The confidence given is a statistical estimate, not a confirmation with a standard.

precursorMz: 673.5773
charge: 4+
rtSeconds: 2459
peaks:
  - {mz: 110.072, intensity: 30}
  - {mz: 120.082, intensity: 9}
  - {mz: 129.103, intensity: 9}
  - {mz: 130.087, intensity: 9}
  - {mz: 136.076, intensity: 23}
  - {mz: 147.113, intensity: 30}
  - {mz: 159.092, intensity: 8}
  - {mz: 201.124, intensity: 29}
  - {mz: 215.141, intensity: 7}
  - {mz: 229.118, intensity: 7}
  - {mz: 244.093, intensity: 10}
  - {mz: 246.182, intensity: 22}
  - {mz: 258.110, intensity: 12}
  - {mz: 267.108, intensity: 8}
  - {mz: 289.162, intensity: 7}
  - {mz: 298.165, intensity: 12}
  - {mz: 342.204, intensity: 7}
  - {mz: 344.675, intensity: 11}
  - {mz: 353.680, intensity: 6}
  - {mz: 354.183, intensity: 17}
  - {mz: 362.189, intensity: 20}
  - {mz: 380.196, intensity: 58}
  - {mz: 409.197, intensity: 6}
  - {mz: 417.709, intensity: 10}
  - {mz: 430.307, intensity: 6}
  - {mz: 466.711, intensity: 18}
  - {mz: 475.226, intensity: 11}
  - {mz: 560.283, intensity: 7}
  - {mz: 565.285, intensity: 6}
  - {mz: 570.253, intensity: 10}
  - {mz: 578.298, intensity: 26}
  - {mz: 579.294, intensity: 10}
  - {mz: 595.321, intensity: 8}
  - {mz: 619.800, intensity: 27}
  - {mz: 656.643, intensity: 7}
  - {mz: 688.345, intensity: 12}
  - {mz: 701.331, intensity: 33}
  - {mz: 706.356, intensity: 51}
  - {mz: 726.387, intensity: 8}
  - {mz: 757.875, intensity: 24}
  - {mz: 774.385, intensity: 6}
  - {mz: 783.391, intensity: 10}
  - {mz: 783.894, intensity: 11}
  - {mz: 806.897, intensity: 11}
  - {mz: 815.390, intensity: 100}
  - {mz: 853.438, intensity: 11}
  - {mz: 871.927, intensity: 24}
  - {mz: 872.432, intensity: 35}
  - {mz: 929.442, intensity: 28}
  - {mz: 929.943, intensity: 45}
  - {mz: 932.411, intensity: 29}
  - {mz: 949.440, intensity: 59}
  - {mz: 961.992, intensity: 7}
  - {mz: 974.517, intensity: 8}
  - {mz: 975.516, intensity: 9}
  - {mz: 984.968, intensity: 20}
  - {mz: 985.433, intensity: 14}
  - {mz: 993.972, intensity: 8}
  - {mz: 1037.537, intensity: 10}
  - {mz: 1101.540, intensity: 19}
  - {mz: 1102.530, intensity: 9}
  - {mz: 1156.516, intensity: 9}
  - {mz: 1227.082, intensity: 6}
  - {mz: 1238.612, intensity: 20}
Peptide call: LEHPTQQDIDLYHTM[Oxidation]YMEALVK (0.75) / LEHPTQQDIDLYHTMYM[Oxidation]EALVK (0.25)
Taxon: Homo sapiens
Peak assignments under the best match:
| m/z | ion |
|---|---|
| 110.072 | imm. H |
| 129.103 | y1-H2O+ |
| 130.087 | y1-NH3+ |
| 136.076 | imm. Y |
| 147.113 | y1+ |
| 201.124 | int DI-CO |
| 215.141 | a2+ |
| 229.118 | int DI |
| 244.093 | int QD |
| 246.182 | y2+ |
| 267.108 | int EH |
| 342.204 | int IDL |
| 344.675 | b6-H2O++ |
| 353.680 | b6++ |
| 362.189 | b3-H2O+ |
| 380.196 | b3+ |
| 409.197 | b7-NH3++ |
| 417.709 | b7++ |
| 430.307 | y4+ |
| 466.711 | b8-NH3++ |
| 475.226 | b8++ |
| 560.283 | b5-H2O+ |
| 570.253 | int PTQQD |
| 578.298 | b5+ |
| 619.800 | y10++ |
| 688.345 | b6-H2O+ |
| 701.331 | y11++ |
| 706.356 | b6+ |
| 757.875 | y12++ |
| 783.391 | y13-CH4SO++ |
| 783.894 | y13-CH4SO++ 13C |
| 815.390 | y13++ |
| 853.438 | y7+ |
| 871.927 | y14++ |
| 872.432 | y14++ 13C |
| 929.442 | y15++ |
| 929.943 | y15++ 13C |
| 932.411 | b8-NH3+ |
| 949.440 | b8+ |
| 984.968 | y16-NH3++ |
| 1037.537 | y9-CH4SO+ |
| 1101.540 | y9+ |
| 1238.612 | y10+ |

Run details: Biological source: Homo sapiens. The digesting enzyme was trypsin. Fragmentation type: HCD.